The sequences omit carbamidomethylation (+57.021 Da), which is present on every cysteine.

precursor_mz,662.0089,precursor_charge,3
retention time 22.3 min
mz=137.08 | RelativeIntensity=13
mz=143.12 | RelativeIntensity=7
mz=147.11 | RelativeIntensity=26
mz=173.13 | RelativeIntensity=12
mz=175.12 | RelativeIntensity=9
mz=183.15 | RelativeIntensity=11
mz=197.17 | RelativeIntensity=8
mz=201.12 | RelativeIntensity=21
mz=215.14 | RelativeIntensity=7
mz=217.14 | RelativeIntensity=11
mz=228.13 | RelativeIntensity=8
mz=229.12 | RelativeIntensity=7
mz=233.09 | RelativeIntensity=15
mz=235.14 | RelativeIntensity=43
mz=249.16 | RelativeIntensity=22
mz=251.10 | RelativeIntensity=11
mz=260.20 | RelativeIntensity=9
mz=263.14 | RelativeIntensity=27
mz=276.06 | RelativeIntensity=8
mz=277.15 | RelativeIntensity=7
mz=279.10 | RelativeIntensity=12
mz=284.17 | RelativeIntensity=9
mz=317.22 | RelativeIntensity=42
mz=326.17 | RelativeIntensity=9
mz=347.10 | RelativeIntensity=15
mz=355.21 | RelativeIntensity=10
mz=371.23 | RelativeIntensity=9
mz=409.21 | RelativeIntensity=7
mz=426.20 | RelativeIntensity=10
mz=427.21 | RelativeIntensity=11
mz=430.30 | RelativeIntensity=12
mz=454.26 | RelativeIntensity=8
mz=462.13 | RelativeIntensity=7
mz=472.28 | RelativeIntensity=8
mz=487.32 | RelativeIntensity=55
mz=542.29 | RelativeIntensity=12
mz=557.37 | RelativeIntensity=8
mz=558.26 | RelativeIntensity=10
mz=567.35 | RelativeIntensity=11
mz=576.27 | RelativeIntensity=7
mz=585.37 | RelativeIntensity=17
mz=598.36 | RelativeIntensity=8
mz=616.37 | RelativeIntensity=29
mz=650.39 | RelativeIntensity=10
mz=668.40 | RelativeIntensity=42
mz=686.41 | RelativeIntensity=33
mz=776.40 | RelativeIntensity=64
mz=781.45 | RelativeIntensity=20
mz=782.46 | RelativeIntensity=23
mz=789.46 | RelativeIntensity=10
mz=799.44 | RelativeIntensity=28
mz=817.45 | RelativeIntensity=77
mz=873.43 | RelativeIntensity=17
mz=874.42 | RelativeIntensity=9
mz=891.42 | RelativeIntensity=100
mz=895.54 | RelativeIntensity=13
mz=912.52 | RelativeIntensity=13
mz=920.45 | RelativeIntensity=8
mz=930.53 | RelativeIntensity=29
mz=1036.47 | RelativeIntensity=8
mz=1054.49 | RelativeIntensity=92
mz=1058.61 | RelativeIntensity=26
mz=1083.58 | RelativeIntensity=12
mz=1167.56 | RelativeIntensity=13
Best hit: KIETITMIYDCEGLGLK
Probability correct: 0.99
Formula: C87H146N20O28S2
Calculated mass: 1983.0057 Da
Bond coverage: 14 of 16
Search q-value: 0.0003
Organism: Mus musculus
Observed mass: 1983.005 Da
Fragment ions: 147.11 is y1, 215.14 is internal TI, 228.13 is internal GLG, 233.09 is internal TM, 249.16 is internal IY-CO, 251.10 is internal YD-CO, 260.20 is y2, 276.06 is internal DC, 277.15 is internal IY, 279.10 is internal YD, 317.22 is y3, 347.10 is internal CEG, 371.23 is b3, 430.30 is y4, 454.26 is b4-H2O, 462.13 is internal DCEG, 472.28 is b4, 487.32 is y5, 567.35 is b5-H2O, 585.37 is b5, 598.36 is y6-H2O, 616.37 is y6, 668.40 is b6-H2O, 686.41 is b6, 776.40 is y7, 789.46 is a7, 799.44 is b7-H2O, 817.45 is b7, 891.42 is y8, 912.52 is b8-H2O, 930.53 is b8, 1036.47 is y9-H2O, 1054.49 is y9, 1167.56 is y10

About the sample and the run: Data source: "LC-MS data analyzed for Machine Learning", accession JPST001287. Organism of origin: Mus musculus. Digestion: trypsin. Acquired on Q Exactive.